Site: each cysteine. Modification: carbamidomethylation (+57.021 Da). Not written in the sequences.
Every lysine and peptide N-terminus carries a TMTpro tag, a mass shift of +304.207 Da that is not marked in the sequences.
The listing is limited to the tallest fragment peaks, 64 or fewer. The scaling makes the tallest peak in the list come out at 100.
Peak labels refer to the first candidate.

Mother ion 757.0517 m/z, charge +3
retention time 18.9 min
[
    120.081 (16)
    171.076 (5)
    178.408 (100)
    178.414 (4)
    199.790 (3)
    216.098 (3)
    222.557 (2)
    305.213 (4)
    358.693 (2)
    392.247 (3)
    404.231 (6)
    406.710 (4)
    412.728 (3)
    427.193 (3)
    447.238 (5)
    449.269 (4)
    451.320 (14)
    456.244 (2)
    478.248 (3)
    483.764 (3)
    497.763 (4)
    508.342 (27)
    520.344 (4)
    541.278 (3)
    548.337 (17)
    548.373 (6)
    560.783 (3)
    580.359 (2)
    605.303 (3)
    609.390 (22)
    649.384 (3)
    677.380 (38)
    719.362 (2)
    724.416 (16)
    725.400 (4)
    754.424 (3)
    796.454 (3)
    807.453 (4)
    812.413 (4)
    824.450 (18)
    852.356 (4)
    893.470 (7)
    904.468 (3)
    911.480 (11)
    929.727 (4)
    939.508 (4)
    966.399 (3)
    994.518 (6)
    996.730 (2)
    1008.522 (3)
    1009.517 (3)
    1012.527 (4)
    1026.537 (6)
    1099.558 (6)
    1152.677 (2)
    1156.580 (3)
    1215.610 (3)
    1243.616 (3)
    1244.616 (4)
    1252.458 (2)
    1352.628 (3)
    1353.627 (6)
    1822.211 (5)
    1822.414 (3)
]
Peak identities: y1 +K 451.320; y2 +G 508.342; y3 +T 609.390; y4 +D 724.416; y6 +NT 939.508; y7 +S 1026.537; b1 +S 392.247; b2 +G 449.269; b3 +V 548.337; b4 +E 677.380; b5 +F 824.450; b6 +S 911.480; b7 +T 1012.527; b8 +S 1099.558; b9 +G 1156.580; b10 +S 1243.616; y5-H2O 807.453; y5-H2O++ 404.231; y7-H2O 1008.522; y7-NH3 1009.517; b6-H2O 893.470; b7-H2O 994.518; a3 520.344; a4 649.384; a5 796.454; internal NT 216.098; Imm-F 120.081; tag ion 305.213; b10 isotope 1244.616
Putative peptide: SGVEFSTSGSSNTDTGK
Match probability: 0.99
Alternatives: nothing close
Molecular formula: C82[13C]14H155N21[15N]4O37
Precursor mass error: -1.5 ppm
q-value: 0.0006
From protein: Non-selective voltage-gated ion channel VDAC2 (VDAC2, P45880)
Residues: 48-64
Taxon: Homo sapiens
Termini: one end was not made by the enzyme
Order taken from the database: N12-T13

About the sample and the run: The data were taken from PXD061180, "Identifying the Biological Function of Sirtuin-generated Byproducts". Organism: Homo sapiens. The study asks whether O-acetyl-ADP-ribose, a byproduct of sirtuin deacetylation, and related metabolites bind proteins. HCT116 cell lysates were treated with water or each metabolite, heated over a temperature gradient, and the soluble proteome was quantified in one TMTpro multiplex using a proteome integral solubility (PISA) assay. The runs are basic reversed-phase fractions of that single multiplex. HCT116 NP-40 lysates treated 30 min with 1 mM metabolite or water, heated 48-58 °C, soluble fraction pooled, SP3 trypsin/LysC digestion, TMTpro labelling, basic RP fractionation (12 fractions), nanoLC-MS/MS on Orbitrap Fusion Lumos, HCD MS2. Conditions of this sample: strain: HCT116; material: cell lysate; extract: soluble fraction after 48-58 °C heat gradient; multiplexed treatments: water control, O-acetyl-ADP-ribose, ADP-ribose, nicotinamide, NAD, AMP (1 mM each). Digestion: trypsin. Fragment spectra were generated by HCD and measured on Orbitrap Fusion Lumos.